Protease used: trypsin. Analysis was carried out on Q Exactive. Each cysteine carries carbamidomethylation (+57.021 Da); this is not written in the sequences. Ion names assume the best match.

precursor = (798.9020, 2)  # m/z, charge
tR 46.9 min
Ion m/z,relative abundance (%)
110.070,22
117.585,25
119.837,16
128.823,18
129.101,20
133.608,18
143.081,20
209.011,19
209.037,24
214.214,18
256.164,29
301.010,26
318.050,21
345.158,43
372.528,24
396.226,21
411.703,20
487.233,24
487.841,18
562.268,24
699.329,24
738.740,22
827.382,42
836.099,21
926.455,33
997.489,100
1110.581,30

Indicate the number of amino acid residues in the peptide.
It has 14 residues.

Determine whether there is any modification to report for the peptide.
The answer is no.

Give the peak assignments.
562.268  y4
699.329  y5
827.382  y6
926.455  y7
997.489  y8
1110.581  y9
143.081  b2
256.164  b3
487.233  b5
345.158  ALC internal
110.070  imm H

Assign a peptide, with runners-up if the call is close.
AALCAIAVQHICNR
Chance of being right: 0.99

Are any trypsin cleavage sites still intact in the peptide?
There are none.